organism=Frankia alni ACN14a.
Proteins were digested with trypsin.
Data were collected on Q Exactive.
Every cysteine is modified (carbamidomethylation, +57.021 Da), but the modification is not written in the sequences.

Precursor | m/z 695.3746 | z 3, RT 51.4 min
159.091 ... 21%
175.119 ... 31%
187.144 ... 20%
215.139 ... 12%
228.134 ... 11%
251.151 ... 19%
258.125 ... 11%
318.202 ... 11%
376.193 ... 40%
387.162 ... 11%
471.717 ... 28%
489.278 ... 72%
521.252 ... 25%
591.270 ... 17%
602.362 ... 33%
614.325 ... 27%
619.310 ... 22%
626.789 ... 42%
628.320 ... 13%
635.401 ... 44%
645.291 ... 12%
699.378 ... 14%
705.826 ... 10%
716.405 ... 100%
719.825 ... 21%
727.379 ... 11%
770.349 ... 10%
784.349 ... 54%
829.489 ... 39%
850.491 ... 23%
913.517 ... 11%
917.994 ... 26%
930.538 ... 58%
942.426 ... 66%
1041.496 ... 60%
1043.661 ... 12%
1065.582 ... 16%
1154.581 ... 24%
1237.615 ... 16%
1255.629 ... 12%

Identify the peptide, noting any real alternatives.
{"SGSQERPAEVLTLNILSNR": "confident"}

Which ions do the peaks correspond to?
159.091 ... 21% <none>
175.119 ... 31% <y1>
187.144 ... 20% <internal LT-28>
215.139 ... 12% <internal LT>
228.134 ... 11% <internal LN>
251.151 ... 19% <none>
258.125 ... 11% <none>
318.202 ... 11% <none>
376.193 ... 40% <y3>
387.162 ... 11% <none>
471.717 ... 28% <b9^2+>
489.278 ... 72% <y4>
521.252 ... 25% <b10^2+>
591.270 ... 17% <none>
602.362 ... 33% <y5>
614.325 ... 27% <none>
619.310 ... 22% <b12-18^2+>
626.789 ... 42% <none>
628.320 ... 13% <b12^2+>
635.401 ... 44% <none>
645.291 ... 12% <b6>
699.378 ... 14% <y6-17>
705.826 ... 10% <none>
716.405 ... 100% <y6>
719.825 ... 21% <none>
727.379 ... 11% <none>
770.349 ... 10% <none>
784.349 ... 54% <none>
829.489 ... 39% <y7>
850.491 ... 23% <none>
913.517 ... 11% <y8-17>
917.994 ... 26% <none>
930.538 ... 58% <y8>
942.426 ... 66% <b9>
1041.496 ... 60% <b10>
1043.661 ... 12% <none>
1065.582 ... 16% <none>
1154.581 ... 24% <b11>
1237.615 ... 16% <b12-18>
1255.629 ... 12% <b12>

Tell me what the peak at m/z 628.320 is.
You are looking at b12^2+ at m/z 628.320, which corresponds to the first 12 residues (SGSQERPAEVLT), charge 2+.

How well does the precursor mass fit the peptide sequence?
Error in ppm: -0.1 (calculated m/z 695.3747).

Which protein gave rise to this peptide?
PhoH-like protein (FRAAL2009, Q0RP75), residues 99 to 117.